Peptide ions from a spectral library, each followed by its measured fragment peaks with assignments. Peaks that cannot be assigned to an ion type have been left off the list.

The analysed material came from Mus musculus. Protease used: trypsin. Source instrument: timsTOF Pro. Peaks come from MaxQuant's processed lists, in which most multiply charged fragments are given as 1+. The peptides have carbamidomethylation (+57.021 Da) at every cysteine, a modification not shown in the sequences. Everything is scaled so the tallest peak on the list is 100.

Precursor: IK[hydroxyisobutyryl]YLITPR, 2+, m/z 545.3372
> 255.143: 1.25 y2-NH3
> 277.154: 1.23 int(YL)
> 300.227: 1.36 a2
> 311.199: 2.85 b2-NH3
> 328.222: 13.12 b2
> 373.218: 4.01 y3
> 486.305: 14.92 y4
> 491.285: 12.95 b3
> 576.376: 4.00 a4
> 599.390: 19.42 y5
> 604.373: 2.98 b4
> 717.450: 1.07 b5
> 762.451: 100.00 y6
> 976.580: 15.11 y7
> 1089.669: 21.81 precursor
Conf.: probable